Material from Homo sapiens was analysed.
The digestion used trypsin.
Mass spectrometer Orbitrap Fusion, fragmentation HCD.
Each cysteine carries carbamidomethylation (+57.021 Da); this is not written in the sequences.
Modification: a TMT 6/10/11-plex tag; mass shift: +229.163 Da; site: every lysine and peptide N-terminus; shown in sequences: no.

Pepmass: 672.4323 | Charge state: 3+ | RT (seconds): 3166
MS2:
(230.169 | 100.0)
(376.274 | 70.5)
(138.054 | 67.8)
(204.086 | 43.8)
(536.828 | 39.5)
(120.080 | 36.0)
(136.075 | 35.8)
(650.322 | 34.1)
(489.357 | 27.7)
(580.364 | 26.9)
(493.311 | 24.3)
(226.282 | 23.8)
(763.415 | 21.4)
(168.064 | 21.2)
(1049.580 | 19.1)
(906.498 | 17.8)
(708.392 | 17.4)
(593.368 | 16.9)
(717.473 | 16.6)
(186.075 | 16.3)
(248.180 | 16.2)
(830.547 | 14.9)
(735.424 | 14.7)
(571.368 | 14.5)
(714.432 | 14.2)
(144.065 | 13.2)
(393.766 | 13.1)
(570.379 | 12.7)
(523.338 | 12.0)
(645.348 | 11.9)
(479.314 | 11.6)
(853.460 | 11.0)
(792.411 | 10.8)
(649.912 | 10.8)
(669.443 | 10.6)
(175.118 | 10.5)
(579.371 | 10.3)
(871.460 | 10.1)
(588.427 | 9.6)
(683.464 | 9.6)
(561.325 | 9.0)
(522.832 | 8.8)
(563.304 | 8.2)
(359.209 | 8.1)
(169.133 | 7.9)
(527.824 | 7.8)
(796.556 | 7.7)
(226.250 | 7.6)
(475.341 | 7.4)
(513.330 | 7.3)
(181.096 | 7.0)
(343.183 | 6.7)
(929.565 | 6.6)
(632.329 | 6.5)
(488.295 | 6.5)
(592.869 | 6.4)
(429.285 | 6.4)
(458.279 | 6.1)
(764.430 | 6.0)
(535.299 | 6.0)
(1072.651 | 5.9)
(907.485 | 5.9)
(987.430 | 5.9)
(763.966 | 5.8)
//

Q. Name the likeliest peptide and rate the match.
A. KAQAQSILEVLK
Chance of being right: 99%
Could also be: none in contention

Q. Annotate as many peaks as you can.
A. 230.169 (intact tag), 376.274 (y1), 393.766 (b3++), 429.285 (b4++), 489.357 (y2), 493.311 (b5++), 527.824 (b6-H2O++), 536.828 (b6++), 588.427 (y3), 593.368 (b7++), 649.912 (b8++), 714.432 (b9++), 717.473 (y4), 763.966 (b10++), 830.547 (y5), 1072.651 (b6)

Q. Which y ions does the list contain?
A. y1, y2, y3, y4 and y5.

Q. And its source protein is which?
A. Zinc finger ZZ-type and EF-hand domain-containing protein 1 (ZZEF1, O43149), residues 1582 to 1593.

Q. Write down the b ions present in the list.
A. b3, b4, b5, b6, b7, b8, b9 and b10.

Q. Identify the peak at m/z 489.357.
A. m/z 489.357 corresponds to y2, i.e. the last 2 residues (LK), charge 1+.